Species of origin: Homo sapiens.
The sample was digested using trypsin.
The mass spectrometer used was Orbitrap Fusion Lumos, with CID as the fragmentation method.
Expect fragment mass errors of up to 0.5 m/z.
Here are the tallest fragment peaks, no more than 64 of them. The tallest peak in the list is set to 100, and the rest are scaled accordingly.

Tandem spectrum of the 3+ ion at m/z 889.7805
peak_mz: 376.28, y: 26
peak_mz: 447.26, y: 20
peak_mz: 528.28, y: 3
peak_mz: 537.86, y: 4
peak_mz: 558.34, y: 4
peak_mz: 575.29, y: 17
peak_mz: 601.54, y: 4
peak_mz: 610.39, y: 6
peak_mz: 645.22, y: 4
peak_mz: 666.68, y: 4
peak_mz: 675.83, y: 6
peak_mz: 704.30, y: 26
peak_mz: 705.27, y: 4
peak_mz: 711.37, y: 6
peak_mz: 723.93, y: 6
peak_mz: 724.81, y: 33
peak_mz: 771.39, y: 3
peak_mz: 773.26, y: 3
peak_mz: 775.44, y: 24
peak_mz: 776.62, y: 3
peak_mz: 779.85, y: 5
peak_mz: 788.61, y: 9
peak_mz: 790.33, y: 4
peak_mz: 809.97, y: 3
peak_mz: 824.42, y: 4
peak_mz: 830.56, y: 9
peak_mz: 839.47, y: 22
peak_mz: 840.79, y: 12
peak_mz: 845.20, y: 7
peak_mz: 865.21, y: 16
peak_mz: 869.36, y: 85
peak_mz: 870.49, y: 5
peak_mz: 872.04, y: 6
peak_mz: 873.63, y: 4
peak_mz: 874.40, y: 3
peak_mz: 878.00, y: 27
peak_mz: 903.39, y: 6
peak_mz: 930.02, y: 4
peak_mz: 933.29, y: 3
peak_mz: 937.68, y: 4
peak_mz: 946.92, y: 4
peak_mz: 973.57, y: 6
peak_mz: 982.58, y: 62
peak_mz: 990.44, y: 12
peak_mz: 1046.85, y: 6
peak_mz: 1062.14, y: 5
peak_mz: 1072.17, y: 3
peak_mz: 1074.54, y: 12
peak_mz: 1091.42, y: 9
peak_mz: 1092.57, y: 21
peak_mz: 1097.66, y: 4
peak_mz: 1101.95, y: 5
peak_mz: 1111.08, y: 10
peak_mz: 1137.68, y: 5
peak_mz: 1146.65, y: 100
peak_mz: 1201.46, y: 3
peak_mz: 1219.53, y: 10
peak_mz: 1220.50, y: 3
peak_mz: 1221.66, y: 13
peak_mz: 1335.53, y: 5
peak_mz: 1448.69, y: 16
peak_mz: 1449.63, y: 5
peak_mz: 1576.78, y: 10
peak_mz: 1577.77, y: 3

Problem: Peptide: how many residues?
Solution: Length: 20 residues.

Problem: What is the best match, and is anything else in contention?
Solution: [+229.1629]-VAQNS[+79.9663]PSVENIQTSQAEQAK[+229.1629]
ID confidence: firm, 98%
Other candidates: none in contention

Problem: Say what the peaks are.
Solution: {"y1+": 376.28, "y2+": 447.26, "b3+": 528.28, "y3-NH3+": 558.34, "y3+": 575.29, "y9++": 610.39, "b11-H3PO4++": 675.83, "y4+": 704.30, "y4+ 13C": 705.27, "b5-H3PO4+": 711.37, "y11++": 723.93, "b11++": 724.81, "y5+": 775.44, "y5+ 13C": 776.62, "y12++": 788.61, "b13-H3PO4++": 790.33, "b13-H2O++": 830.56, "b13++": 839.47, "y6+": 903.39, "y15++": 930.02, "b15++": 946.92, "b16++": 982.58, "y7+": 990.44, "y8-NH3+ or b8-H2O+": 1074.54, "y8+": 1091.42, "b8+": 1092.57, "b19-H3PO4++": 1097.66, "b18-H2O++": 1101.95, "b18++": 1111.08, "b19-H2O++": 1137.68, "b19++": 1146.65, "y9+": 1219.53, "y9+ 13C": 1220.50, "b9+": 1221.66, "b10+": 1335.53, "b11+": 1448.69, "b11+ 13C": 1449.63, "b12+": 1576.78, "b12+ 13C": 1577.77}

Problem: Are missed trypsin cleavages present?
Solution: No missed cleavages.

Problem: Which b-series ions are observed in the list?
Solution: b3, b8, b9, b10, b11, b12, b13, b15, b16, b18 and b19.